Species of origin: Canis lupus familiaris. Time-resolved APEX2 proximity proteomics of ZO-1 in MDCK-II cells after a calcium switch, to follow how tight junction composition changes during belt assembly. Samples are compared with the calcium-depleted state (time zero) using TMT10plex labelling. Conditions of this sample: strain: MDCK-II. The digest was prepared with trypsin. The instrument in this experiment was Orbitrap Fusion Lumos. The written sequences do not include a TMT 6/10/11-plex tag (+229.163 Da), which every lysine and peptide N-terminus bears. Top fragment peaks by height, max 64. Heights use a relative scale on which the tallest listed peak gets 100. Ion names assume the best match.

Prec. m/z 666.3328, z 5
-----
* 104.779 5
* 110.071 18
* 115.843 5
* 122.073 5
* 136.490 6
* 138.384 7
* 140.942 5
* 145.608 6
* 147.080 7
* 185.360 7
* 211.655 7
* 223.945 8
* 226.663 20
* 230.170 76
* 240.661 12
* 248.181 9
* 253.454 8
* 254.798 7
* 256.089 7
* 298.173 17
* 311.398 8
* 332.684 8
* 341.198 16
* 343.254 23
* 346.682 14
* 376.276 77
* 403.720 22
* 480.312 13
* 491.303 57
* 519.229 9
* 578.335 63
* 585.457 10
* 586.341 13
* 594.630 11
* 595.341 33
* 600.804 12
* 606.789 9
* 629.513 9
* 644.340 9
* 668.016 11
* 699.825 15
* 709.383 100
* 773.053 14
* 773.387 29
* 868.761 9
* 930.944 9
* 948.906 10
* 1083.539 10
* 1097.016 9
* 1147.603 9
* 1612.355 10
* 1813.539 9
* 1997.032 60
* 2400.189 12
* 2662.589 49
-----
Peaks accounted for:
mz,ion
376.28,y1
491.30,y2
578.34,y3
343.25,b1
480.31,b2
240.66,b2++
595.34,b3
298.17,b3++
709.38,b4
403.72,b5++
668.02,b13+++
773.05,b16+++
346.68,b4-NH3++
2400.19,b17-H2O
110.07,immonium H
230.17,tag ion
773.39,b16+++ 13C
Interpretation: LHDNPLTDENKEHEADTANM(ox)SDK
Confidence: near certain
Modifications: oxidation on M20; Molecular formula: C130[13C]12H226N35[15N]3O51S; Monoisotopic mass: 3326.6293 Da; Precursor error: -0.5 ppm; Matched intensity: 58%; Bond coverage: 10 of 22; Organism: Canis lupus; Residues the ladder does not order: L6-H13, E14-D16, T17-M20